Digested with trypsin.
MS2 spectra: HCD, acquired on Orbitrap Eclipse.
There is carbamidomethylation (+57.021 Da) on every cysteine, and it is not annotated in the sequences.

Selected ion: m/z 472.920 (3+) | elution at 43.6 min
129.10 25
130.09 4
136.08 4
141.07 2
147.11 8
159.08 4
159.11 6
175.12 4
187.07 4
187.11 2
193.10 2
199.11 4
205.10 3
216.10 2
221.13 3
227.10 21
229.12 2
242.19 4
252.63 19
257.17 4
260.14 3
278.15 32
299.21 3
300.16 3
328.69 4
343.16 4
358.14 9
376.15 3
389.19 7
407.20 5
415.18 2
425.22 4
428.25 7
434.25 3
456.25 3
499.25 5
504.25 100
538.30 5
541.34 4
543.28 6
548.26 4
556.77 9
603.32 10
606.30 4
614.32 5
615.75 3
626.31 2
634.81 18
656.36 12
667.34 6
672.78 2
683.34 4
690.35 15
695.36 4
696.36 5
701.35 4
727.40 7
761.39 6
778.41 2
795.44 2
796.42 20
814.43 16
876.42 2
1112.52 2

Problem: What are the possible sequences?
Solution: LKGEIDASVPEMK (0.99)

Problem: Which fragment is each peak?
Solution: 129.10 y1-18; 130.09 y1-17; 141.07 int. AS-18; 147.11 y1; 159.08 int. AS; 159.11 int. SV-28; 187.07 int. GE; 187.11 int. SV; 199.11 int. PE-28; 227.10 int. PE; 229.12 int. ID; 242.19 b2; 252.63 y4^2+; 260.14 y2-18; 278.15 y2; 299.21 b3; 300.16 int. GEI; 328.69 b6^2+; 358.14 int. PEM; 389.19 y3-18; 407.20 y3; 415.18 int. GEID; 428.25 b4; 504.25 y4; 541.34 b5; 603.32 y5; 656.36 b6; 690.35 y6; 727.40 b7; 761.39 y7; 796.42 b8-18; 814.43 b8; 876.42 y8
Probably co-isolated: FGVDSDKELSYR/3 at m/z 472.57, with 175.12 y1; 205.10 b2; 425.22 y3; 538.30 y4; 667.34 y5; 795.44 y6; 1112.52 y9